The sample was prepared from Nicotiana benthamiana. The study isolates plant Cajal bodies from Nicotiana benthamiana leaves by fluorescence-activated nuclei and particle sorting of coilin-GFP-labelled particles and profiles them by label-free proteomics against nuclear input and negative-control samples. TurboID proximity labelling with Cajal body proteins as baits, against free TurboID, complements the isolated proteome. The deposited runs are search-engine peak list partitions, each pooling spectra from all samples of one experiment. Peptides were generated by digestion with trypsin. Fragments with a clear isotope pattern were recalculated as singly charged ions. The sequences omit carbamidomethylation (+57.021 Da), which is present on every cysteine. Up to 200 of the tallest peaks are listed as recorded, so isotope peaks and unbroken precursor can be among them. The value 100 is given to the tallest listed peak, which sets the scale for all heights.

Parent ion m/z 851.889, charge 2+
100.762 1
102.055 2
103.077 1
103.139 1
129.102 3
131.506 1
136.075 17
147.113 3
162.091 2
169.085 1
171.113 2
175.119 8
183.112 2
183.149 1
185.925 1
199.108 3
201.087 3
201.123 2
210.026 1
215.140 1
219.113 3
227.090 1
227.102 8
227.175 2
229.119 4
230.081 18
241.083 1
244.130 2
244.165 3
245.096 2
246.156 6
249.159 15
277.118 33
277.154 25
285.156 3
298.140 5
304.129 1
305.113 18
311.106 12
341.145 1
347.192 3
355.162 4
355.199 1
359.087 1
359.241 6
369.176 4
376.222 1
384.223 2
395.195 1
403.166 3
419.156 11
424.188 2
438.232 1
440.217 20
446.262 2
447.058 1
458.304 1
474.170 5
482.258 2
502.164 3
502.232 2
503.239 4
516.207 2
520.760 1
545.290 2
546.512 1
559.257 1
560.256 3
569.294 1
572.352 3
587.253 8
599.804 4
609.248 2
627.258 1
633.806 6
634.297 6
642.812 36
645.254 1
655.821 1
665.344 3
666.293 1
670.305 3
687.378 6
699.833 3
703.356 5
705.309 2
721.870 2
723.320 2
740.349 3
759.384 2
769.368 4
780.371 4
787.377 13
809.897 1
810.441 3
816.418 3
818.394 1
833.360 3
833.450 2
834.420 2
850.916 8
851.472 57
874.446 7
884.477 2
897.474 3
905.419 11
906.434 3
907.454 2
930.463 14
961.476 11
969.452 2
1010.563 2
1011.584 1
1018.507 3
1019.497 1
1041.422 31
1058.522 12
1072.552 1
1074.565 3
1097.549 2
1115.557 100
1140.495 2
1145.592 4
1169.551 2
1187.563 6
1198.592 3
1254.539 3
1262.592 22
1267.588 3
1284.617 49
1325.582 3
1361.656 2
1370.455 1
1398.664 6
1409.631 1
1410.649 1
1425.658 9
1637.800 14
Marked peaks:
- 175.119: y1 +R
- 246.156: y2 +A
- 359.241: y3 +L
- 458.304: y4 +V
- 572.352: y5 +N
- 687.378: y6 +D
- 816.418: y7 +E
- 930.463: y8 +N
- 1058.522: y9 +Q
- 1187.563: y10 +E
- 1284.617: y11 +P
- 642.812: y11^2+
- 1398.664: y12 +N
- 699.833: y12^2+
- 305.113: b2 +(+26)-DY
- 419.156: b3 +N
- 516.207: b4 +P
- 645.254: b5 +E
- 520.760: y9-H2O^2+
- 1169.551: y10-H2O
- 1267.588: y11-NH3
- 633.806: y11-H2O^2+
- 634.297: y11-NH3^2+
- 277.118: a2
- 341.145: NPE internal
- 355.162: PEQ internal
- 102.055: immonium E
- 136.075: immonium Y
Proposed peptide: (+26)-DYNPEQNEDNVLAR, 80%; or something unlisted, 20%
Measured neutral mass: 1701.763 Da